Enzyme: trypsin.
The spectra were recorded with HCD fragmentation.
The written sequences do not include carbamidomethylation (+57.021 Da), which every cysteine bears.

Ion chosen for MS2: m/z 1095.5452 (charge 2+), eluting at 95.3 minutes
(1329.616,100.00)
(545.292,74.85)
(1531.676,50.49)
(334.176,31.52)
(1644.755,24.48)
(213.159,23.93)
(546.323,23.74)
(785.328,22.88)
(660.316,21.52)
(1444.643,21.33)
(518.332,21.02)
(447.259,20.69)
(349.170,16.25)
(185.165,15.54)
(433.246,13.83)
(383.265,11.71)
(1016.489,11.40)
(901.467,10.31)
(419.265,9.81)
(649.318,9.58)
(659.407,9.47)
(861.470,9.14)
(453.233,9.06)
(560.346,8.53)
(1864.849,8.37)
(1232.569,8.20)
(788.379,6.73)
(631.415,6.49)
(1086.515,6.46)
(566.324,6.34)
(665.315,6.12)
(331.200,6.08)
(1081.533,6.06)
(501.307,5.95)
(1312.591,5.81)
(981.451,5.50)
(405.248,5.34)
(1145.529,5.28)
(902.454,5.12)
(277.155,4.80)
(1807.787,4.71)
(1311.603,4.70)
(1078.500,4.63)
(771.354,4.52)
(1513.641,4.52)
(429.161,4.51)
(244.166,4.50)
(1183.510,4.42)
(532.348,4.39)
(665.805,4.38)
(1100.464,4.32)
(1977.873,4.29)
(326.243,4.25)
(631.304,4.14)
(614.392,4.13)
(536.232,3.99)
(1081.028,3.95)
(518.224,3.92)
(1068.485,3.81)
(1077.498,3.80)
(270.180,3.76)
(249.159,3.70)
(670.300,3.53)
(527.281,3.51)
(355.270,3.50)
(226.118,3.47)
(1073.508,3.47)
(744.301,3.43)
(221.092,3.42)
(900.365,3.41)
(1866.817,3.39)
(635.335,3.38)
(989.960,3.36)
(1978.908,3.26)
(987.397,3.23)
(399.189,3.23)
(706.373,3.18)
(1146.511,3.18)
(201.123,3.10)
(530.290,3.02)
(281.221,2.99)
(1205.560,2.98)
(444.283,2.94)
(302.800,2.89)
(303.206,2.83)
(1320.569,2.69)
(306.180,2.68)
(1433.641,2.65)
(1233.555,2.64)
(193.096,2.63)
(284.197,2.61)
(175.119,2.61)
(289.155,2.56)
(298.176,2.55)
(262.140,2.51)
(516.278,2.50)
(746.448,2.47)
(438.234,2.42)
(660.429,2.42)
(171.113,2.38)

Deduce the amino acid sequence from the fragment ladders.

The precursor sits at m/z 1095.5452 with charge 2+, so the neutral mass is 2189.076 Da.

y series (read from the C-terminus; start 19.018, water plus a proton):
y2 262.140: +243.122 = possibly D + K, or R + S
y3 349.170: +87.030 = S
y5 545.292: +196.122 = possibly P + V
y6 660.316: +115.024 = D
y7 788.379: +128.063 = Q
y8 901.467: +113.088 = L/I
y9 1016.489: +115.022 = D
y10 1145.529: +129.040 = E
y11 1232.569: +87.040 = S
y12 1329.616: +97.047 = P
y13 1444.643: +115.027 = D
y14 1531.676: +87.033 = S
y15 1644.755: +113.079 = L/I
y17 1864.849: +220.094 = possibly G + Y
Delta (MH+ - last y): 325.23 = a stretch that the mass alone does not identify

b ions in order from the N-terminus, measured from a proton (1.007):
b2 213.159: +212.152 = possibly L/I + V
b3 326.243: +113.084 = L/I
b4 383.265: +57.022 = G
b5 546.323: +163.058 = Y
b6 659.407: +113.084 = L/I
b7 746.448: +87.041 = S
b8 861.470: +115.022 = D

These steps get as far as [212.152 Da]LGYLSDPSEDLQD[196.122 Da]S[243.122 Da], leaving the gaps open. L = Leu or Ile.

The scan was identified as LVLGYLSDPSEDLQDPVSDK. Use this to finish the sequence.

- LV: calculated 212.152, observed 212.152
- PV: calculated 196.121, observed 196.122
- DK: calculated 243.122, observed 243.122
Whole peptide: calculated 2189.074 Da, measured 2189.076.

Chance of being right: 0.99
Peak identities: y2 = 262.140, y3 = 349.170, y5 = 545.292, y6 = 660.316, y7 = 788.379, y8 = 901.467, y9 = 1016.489, y10 = 1145.529, y11 = 1232.569, y12 = 1329.616, y12^2 = 665.315, y13 = 1444.643, y14 = 1531.676, y15 = 1644.755, y17 = 1864.849, b2 = 213.159, b3 = 326.243, b4 = 383.265, b5 = 546.323, b6 = 659.407, b7 = 746.448, b8 = 861.470, y5-18 = 527.281, y7-17 = 771.354, y12-18 = 1311.603, y12-17 = 1312.591, a2 = 185.165, a4 = 355.270, a5 = 518.332, a6 = 631.415, internal LG = 171.113, internal GY-28 = 193.096, internal LS = 201.123, internal GY = 221.092, internal YL-28 = 249.159, internal VLG = 270.180, internal YL = 277.155, internal LGY = 334.176, internal DPVS = 399.189, internal DPSE = 429.161, internal VLGY = 433.246, internal LGYL = 447.259, internal PSEDLQ = 670.300